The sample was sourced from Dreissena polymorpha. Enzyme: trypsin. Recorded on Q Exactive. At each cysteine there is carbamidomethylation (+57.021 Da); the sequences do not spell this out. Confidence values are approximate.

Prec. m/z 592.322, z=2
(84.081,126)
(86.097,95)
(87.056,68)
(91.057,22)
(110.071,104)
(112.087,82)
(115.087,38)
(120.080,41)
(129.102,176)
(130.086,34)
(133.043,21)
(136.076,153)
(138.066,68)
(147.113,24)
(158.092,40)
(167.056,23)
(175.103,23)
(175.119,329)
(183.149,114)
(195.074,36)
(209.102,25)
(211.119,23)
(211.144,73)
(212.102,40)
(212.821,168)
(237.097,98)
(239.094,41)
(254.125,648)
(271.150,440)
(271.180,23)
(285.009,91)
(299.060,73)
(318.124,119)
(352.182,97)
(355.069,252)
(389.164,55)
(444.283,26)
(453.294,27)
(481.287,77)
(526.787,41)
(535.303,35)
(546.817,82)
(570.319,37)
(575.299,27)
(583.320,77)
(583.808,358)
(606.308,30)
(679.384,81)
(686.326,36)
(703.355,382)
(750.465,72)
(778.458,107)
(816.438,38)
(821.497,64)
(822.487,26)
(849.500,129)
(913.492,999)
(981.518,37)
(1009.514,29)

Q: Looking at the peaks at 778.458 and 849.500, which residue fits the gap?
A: The spacing of 71.042 matches alanine (A), whose residue mass is 71.037.

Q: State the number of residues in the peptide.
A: It contains 10 residues.

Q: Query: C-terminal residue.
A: Arginine, written R.

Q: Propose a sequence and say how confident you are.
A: NRPLPTVACR [0.99]

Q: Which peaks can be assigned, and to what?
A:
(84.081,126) [unknown]
(86.097,95) [Imm-L/I]
(87.056,68) [a1]
(91.057,22) [unknown]
(110.071,104) [unknown]
(112.087,82) [Imm-R-NH3]
(115.087,38) [unknown]
(120.080,41) [unknown]
(129.102,176) [unknown]
(130.086,34) [unknown]
(133.043,21) [Imm-C(cam)]
(136.076,153) [unknown]
(138.066,68) [unknown]
(147.113,24) [unknown]
(158.092,40) [y1-NH3]
(167.056,23) [unknown]
(175.103,23) [unknown]
(175.119,329) [y1]
(183.149,114) [internal-PL-CO]
(195.074,36) [unknown]
(209.102,25) [unknown]
(211.119,23) [unknown]
(211.144,73) [internal-PL]
(212.102,40) [unknown]
(212.821,168) [unknown]
(237.097,98) [unknown]
(239.094,41) [unknown]
(254.125,648) [b2-NH3]
(271.150,440) [b2]
(271.180,23) [unknown]
(285.009,91) [unknown]
(299.060,73) [unknown]
(318.124,119) [y2-NH3]
(352.182,97) [y6^2+]
(355.069,252) [unknown]
(389.164,55) [y3-NH3]
(444.283,26) [unknown]
(453.294,27) [a4]
(481.287,77) [b4]
(526.787,41) [y9-NH3^2+]
(535.303,35) [y9^2+]
(546.817,82) [unknown]
(570.319,37) [unknown]
(575.299,27) [unknown]
(583.320,77) [prec-H2O^2+]
(583.808,358) [prec-NH3^2+]
(606.308,30) [y5]
(679.384,81) [b6]
(686.326,36) [y6-NH3]
(703.355,382) [y6]
(750.465,72) [a7]
(778.458,107) [b7]
(816.438,38) [y7]
(821.497,64) [a8]
(822.487,26) [unknown]
(849.500,129) [b8]
(913.492,999) [y8]
(981.518,37) [unknown]
(1009.514,29) [b9]

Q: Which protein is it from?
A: Uncharacterized protein (DPMN_108061, A0A9D4K816), residues 294 to 303.

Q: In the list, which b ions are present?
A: b2, b4, b6, b7, b8 and b9.

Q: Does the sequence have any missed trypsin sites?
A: Zero.

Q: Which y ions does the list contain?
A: y1, y5, y6, y7, y8 and y9.